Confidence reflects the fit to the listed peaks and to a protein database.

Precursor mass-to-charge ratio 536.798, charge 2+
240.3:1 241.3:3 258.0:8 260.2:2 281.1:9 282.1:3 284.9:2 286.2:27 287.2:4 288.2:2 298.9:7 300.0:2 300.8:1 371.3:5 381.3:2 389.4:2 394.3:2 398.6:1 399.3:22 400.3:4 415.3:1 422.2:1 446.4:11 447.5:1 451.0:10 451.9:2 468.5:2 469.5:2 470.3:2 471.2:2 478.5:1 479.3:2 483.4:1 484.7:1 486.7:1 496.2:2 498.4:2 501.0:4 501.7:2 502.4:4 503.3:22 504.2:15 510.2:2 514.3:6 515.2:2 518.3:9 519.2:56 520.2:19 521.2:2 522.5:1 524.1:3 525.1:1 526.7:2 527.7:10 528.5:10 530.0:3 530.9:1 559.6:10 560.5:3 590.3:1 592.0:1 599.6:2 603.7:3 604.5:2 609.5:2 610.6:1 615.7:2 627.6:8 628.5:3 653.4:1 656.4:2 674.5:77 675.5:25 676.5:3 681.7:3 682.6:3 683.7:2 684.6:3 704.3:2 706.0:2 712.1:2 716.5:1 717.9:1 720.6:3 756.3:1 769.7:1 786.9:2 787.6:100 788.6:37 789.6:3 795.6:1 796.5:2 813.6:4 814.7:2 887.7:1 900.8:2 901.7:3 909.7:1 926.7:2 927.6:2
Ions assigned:
mz,ion
260.2,y2
446.4,y4
559.6,y5
674.5,y6
787.6,y7
900.8,y8
451.0,y8++
286.2,b3
399.3,b4
514.3,b5
627.6,b6
684.6,b7
813.6,b8
926.7,b9
609.5,b6-H2O
400.3,b4 iso1
447.5,y4 iso1
515.2,b5 iso1
560.5,y5 iso1
628.5,b6 iso1
675.5,y6 iso1
788.6,y7 iso1
814.7,b8 iso1
927.6,b9 iso1
Candidate sequences:
1. DGLIDLGELK: confident, 99%
Modifications: none
Explained intensity: 55%
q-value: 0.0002
Precursor neutral mass: 1071.581 Da
Residues the ladder does not order: D1-G2

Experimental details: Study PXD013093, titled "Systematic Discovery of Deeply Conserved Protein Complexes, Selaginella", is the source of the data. Sample species: Selaginella moellendorffii. Experimental condition: run type: fraction series; material: green tissue; extract: native protein extract, size exclusion chromatography; fraction: SEC fraction 05. Protease used: trypsin. Acquired on Orbitrap Fusion Lumos. Low-resolution MS/MS; allow 0.5 m/z on fragment masses.